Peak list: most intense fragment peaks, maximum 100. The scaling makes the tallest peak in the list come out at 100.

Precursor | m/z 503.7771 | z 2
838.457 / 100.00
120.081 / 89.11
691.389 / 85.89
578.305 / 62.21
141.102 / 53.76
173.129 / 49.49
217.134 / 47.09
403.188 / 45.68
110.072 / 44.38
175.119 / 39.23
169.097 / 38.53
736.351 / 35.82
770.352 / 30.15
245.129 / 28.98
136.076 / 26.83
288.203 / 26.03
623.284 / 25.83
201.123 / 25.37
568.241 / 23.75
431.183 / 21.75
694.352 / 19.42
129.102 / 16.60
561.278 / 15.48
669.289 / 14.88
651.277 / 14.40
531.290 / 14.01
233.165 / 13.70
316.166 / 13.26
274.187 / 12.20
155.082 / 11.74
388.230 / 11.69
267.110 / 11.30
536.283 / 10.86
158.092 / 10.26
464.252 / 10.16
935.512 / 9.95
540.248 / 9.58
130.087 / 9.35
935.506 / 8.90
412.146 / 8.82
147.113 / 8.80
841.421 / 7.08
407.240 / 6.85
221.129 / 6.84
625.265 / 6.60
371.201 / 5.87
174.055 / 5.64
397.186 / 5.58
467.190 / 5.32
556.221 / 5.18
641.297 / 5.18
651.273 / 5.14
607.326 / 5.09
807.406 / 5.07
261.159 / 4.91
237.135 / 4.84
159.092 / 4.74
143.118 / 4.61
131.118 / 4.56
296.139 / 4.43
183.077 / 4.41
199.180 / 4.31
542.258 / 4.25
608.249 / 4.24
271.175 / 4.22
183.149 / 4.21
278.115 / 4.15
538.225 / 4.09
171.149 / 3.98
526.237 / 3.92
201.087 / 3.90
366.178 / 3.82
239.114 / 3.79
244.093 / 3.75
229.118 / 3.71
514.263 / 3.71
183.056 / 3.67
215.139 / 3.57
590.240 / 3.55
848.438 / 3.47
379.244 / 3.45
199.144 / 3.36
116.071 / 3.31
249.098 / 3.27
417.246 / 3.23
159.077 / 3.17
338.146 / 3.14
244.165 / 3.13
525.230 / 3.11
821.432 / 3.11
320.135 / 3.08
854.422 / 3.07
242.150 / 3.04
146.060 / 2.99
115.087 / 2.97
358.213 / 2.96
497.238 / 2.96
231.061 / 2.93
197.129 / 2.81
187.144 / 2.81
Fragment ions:
* 175.12 = y1+ +R
* 274.19 = y2+ +V
* 388.23 = y3+ +N
* 578.31 = y4+ +W(kyn)
* 691.39 = y5+ +I
* 838.46 = y6+ +F
* 935.51 = y7+ +P
* 169.10 = b2+ +AP
* 316.17 = b3+ +F
* 158.09 = y1-NH3+
* 371.20 = y3-NH3+
* 561.28 = y4-NH3+
* 821.43 = y6-NH3+
* 141.10 = a2+
* 358.21 = internal PFI
* 120.08 = immonium F
* 159.09 = immonium W
Proposed sequence: APFIW(kyn)NVR [90%]
Modifications: oxidation to kynurenine on W5
Molecular formula: C48H71N13O11
Calculated monoisotopic mass: 1005.5396 Da
Precursor error: +0.0 ppm
Share of listed intensity explained: 40%
Backbone bonds with an ion: 7 of 7
Observed mass: 1005.540 Da
Order not shown by the fragments: none

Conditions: Species in the dataset: Spodoptera frugiperda and Trichoplusia ni. The protein sample was treated with trypsin for digestion. Peaks come from MaxQuant's processed lists, in which most multiply charged fragments are given as 1+.